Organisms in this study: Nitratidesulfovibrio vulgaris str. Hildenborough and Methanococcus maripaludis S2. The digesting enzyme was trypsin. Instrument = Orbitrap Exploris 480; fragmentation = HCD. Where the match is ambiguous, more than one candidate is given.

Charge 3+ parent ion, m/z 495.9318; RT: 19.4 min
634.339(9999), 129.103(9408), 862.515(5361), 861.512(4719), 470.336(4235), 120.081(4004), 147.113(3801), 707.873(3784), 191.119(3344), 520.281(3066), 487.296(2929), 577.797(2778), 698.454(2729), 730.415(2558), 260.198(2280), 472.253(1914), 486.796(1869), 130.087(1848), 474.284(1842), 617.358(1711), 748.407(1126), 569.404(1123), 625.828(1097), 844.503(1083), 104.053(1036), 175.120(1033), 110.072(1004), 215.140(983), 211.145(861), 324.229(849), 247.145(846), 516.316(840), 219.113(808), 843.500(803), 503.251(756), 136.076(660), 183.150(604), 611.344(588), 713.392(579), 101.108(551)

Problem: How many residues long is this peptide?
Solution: The peptide is 12 residues long.

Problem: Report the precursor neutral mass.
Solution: M = (m/z − 1.00728) × 3 = 1484.774 Da.

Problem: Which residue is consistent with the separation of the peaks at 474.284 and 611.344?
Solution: The gap is 137.060, which matches histidine (H), residue mass 137.059.

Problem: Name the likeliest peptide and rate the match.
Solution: {"AFIDRGQSHWIR": "almost certain, 99%"}

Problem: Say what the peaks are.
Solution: 110.072 -> imm. H | 120.081 -> imm. F | 175.120 -> y1 | 191.119 -> a2 | 219.113 -> b2 | 472.253 -> y11^3+ | 474.284 -> y3 | 520.281 -> y8^2+ | 577.797 -> y9^2+ | 611.344 -> y4 | 625.828 -> y10-NH3^2+ | 634.339 -> y10^2+ | 707.873 -> y11^2+
Looks chimeric with: KYEVPIIK, 2+, precursor 495.31. Ions: 147.113 -> y1 | 260.198 -> y2 | 470.336 -> y4 | 569.404 -> y5 | 730.415 -> b6 | 843.500 -> b7 | 861.512 -> y7